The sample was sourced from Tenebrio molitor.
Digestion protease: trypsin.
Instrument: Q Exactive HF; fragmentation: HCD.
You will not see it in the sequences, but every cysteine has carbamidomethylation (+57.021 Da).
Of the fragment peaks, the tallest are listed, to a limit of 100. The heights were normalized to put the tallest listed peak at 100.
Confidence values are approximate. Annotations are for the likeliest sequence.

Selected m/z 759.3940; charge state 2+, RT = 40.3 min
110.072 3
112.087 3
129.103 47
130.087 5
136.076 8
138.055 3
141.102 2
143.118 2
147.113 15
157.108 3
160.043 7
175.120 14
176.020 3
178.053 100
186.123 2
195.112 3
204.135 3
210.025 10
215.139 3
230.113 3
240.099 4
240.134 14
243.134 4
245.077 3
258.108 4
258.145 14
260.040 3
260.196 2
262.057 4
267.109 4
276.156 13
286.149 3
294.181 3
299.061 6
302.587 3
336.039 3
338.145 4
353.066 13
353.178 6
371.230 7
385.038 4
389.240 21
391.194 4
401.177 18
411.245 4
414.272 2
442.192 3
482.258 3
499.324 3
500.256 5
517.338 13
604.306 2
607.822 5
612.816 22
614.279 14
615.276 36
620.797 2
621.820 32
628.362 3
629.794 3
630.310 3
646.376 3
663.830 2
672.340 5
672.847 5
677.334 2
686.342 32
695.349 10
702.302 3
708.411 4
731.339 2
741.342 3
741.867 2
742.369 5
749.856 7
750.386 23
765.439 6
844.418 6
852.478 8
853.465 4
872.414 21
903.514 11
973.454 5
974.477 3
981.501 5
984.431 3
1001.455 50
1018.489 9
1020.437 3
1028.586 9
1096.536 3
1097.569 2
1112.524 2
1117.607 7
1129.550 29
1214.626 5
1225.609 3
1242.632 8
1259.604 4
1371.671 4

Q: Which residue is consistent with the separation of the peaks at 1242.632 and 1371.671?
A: The spacing of 129.039 matches glutamate (E), whose residue mass is 129.043.

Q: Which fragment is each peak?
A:
b9	1001.455
y1-H2O	129.103
b5	615.276
b12++	686.342
b11++	621.820
b10	1129.550
prec-H2O++	750.386
b11-H2O++	612.816
b8	872.414
y3	389.240
b3	401.177
y1	147.113
y2-H2O	258.145
y2	276.156
y4	517.338
y8	903.514
b11	1242.632
y3-H2O	371.230
y10	1117.607
a8	844.418
y1-NH3	130.087
y12-H2O++ isotope	672.847
y11-H2O++	607.822
y12-H2O++	672.340
y11-H2O	1214.626
a9	973.454
b12	1371.671
internal LE	243.134
b9-NH3	984.431
b6	702.302
y5-H2O	628.362
b2	286.149
b11-NH3	1225.609
y5	646.376
internal LE-CO	215.139
y4-H2O	499.324
R-NH3 immonium	112.087
internal ED	245.077
b10-NH3	1112.524
b12-H2O++	677.334

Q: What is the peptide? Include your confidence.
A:
1. REDVDSGLEKLEK, probability 0.99

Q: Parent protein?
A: Uncharacterized protein (GEV33_008136, A0A8J6LB50), residues 127 to 139 (other genes whose proteins hold it: 2).

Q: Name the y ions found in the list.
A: y1, y2, y3, y4, y5, y8 and y10.

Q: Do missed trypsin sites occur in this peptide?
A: Number missed: 2, directly after R1 and K10.

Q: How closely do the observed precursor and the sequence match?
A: The mass error is +0.1 ppm, as the calculated m/z is 759.3939.